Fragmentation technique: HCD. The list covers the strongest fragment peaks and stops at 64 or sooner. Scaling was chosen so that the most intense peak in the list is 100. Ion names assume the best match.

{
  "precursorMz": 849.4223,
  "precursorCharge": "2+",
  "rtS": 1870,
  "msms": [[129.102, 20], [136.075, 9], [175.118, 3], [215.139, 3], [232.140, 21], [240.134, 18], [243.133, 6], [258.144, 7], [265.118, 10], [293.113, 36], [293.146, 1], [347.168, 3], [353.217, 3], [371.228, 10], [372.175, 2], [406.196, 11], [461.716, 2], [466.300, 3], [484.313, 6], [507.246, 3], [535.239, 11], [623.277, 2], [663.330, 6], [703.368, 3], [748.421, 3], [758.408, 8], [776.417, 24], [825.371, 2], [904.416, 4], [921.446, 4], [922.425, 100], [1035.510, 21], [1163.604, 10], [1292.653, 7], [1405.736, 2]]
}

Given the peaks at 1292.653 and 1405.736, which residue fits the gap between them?
The difference is 113.083, which corresponds to leucine or isoleucine (L/I), residue mass 113.084.

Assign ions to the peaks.
y1 = 175.118 | y2 = 232.140 | y3 = 347.168 | y5 = 623.277 | y7 = 825.371 | y8 = 922.425 | y8++ = 461.716 | y9 = 1035.510 | y10 = 1163.604 | y11 = 1292.653 | y12 = 1405.736 | y12++ = 703.368 | b2 = 293.113 | b3 = 406.196 | b4 = 535.239 | b5 = 663.330 | b6 = 776.417 | y8-H2O = 904.416 | b6-H2O = 758.408 | a2 = 265.118 | a4 = 507.246 | a6 = 748.421 | int. EI-CO = 215.139 | int. EK-H2O = 240.134 | int. EI = 243.133 | int. EK = 258.144 | int. IEK-H2O = 353.217 | int. IEK = 371.228 | int. EIE = 372.175 | int. IEKI = 484.313 | imm Y = 136.075

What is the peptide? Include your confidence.
YEIEKIPTTFEN(+0.98)GR
P(correct): 0.99
Close rivals: nothing close

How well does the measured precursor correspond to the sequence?
The theoretical m/z is 849.4227, which gives an error of -0.5 ppm.

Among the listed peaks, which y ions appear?
y1, y2, y3, y5, y7, y8, y9, y10, y11 and y12.